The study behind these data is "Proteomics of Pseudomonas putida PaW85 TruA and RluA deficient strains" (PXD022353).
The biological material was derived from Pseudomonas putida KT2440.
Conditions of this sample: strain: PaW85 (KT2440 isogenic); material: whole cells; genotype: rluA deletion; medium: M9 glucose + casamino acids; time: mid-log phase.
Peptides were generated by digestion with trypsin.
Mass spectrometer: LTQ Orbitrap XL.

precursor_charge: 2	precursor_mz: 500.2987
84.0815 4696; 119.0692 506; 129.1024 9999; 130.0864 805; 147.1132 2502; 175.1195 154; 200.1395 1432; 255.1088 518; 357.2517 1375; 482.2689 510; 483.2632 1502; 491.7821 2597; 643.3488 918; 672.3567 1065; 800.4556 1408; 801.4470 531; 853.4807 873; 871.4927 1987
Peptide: KAKGEEPLK, probability 90%
Mods: none
Calculated mass: 998.5760 Da
Mass error: +6.8 ppm
Matched intensity: 89%
Bonds covered: 5 of 8
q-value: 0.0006
Fragment assignments:
84.0815 4696 immonium K-17; 119.0692 506 ?; 129.1024 9999 y1-18; 130.0864 805 y1-17; 147.1132 2502 y1; 175.1195 154 ?; 200.1395 1432 b2; 255.1088 518 ?; 357.2517 1375 y3; 482.2689 510 ?; 483.2632 1502 ?; 491.7821 2597 p-17^2+; 643.3488 918 b6; 672.3567 1065 y6; 800.4556 1408 y7; 801.4470 531 ?; 853.4807 873 b8; 871.4927 1987 y8